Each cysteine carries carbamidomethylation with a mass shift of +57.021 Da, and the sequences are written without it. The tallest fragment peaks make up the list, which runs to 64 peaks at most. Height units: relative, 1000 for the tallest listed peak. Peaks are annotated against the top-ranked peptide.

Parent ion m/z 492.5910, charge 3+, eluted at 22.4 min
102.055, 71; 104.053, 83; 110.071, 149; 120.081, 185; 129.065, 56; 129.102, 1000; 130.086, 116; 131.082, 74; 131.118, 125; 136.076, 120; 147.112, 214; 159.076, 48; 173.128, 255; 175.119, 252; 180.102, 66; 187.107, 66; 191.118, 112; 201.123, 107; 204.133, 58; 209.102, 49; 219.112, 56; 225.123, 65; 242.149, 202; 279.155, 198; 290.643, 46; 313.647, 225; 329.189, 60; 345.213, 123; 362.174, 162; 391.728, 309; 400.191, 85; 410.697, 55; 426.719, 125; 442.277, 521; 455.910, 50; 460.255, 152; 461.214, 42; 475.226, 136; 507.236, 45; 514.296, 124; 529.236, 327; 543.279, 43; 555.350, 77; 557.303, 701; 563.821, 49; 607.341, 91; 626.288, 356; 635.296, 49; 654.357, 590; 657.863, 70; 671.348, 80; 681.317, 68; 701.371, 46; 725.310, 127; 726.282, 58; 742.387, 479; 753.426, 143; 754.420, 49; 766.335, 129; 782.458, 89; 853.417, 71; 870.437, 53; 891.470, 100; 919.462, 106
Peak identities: {"imm. E": 102.055, "y1": 175.119, "y5^2": 279.155, "b5^2": 313.647, "b6^2": 362.174, "b3": 400.191, "b7^2": 410.697, "y4": 460.255, "b4": 529.236, "y5": 557.303, "b5": 626.288, "y7": 753.426, "a8": 891.470, "b8": 919.462}
ID: RQDEPPPVPPTSR [0.99]
Elemental formula: C63H102N20O21
Mass error: -1.1 ppm
Matched intensity: 30%
Protein's organism: Nasonia vitripennis
Order taken from the database: R1-D3, P10-S12

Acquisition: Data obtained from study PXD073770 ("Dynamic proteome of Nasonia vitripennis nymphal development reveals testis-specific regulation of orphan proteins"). Taxonomy: Nasonia vitripennis. Digestion: trypsin. The peptides were measured on Q Exactive HF.